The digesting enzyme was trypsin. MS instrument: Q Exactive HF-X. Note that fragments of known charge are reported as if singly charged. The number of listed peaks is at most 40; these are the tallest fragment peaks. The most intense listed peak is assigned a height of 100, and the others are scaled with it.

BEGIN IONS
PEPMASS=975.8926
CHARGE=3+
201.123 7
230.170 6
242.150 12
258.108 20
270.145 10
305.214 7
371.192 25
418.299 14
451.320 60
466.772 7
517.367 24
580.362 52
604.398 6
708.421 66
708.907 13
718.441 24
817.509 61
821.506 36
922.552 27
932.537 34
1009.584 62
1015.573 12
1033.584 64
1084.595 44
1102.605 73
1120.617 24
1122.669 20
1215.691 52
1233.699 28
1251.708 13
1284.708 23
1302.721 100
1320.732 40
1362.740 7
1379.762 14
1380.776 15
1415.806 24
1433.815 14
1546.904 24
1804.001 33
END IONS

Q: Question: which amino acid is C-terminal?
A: K, lysine.

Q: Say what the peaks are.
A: {"451.32": "y1", "580.36": "y2", "708.42": "y3", "821.51": "y4", "922.55": "y5", "1009.58": "y6", "1122.67": "y7", "1251.71": "y8", "1379.76": "y9", "418.30": "b1", "517.37": "b2", "604.40": "b3", "718.44": "b4", "817.51": "b5", "932.54": "b6", "1033.58": "b7", "1120.62": "b8", "1233.70": "b9", "1320.73": "b10", "1433.82": "b11", "1546.90": "b12", "1804.00": "b14", "1362.74": "y9-NH3", "1015.57": "b7-H2O", "1102.61": "b8-H2O", "1215.69": "b9-H2O", "1302.72": "b10-H2O", "1415.81": "b11-H2O", "201.12": "internal-SL", "242.15": "internal-LQ", "258.11": "internal-QE", "371.19": "internal-LQE", "305.21": "whole tag", "1380.78": "y9 iso1"}

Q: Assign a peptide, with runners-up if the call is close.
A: [TMTpro]-LVSNVDTSLSLLQEISTLQEK[TMTpro]
Confidence: confident
Alternatives: -

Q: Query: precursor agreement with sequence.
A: Theory gives m/z 975.8928; the error is then -0.3 ppm.

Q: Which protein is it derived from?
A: CAP-Gly domain-containing linker protein 1 isoform X1 (CLIP1, A0A9F5INY3), residues 543 to 563.